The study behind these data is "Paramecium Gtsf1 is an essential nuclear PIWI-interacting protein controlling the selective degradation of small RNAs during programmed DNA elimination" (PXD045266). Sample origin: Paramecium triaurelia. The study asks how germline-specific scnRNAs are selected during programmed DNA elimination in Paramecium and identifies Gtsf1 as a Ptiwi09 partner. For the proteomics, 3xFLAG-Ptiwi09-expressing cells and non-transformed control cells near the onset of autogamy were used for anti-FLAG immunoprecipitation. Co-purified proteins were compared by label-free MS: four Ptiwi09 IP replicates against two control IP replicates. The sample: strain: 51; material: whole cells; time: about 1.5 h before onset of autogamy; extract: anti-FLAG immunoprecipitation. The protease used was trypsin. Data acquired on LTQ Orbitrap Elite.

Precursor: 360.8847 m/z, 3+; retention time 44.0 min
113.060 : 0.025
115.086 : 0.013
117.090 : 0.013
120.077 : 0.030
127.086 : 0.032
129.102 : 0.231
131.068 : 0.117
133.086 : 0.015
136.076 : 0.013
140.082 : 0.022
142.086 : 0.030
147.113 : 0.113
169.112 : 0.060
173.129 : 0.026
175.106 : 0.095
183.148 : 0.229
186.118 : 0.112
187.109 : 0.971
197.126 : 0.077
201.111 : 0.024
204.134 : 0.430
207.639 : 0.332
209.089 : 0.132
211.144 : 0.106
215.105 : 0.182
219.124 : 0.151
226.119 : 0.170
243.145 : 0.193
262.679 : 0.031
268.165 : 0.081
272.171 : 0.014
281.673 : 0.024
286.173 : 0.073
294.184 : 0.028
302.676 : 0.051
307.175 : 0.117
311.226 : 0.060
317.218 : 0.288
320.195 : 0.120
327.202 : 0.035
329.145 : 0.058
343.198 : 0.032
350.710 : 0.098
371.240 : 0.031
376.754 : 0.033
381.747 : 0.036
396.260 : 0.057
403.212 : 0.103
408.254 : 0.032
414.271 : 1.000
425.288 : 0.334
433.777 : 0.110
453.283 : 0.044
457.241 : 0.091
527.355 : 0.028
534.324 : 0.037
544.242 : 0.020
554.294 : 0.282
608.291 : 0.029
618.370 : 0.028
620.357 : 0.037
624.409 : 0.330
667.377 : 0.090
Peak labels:
y1: 147.113
y2: 204.134
y3: 317.218
y4: 414.271
y4²⁺: 207.639
y5: 527.355
y6: 624.409
y7²⁺: 376.754
y8²⁺: 433.777
b2: 215.105
b3: 329.145
b4: 457.241
b5: 554.294
b6: 667.377
y1-H2O: 129.102
y4-H2O: 396.260
a2: 187.109
int. PI-CO: 183.148
int. PI: 211.144
int. NK: 243.145
int. PLG: 268.165
int. NKPI: 453.283
First choice: DVNKPIPLGK [0.99]
Mods: none | Elemental formula: C49H85N13O14 | Intensity explained: 68% | Backbone bonds with an ion: 8 of 9 | Neutral mass: 1079.632 Da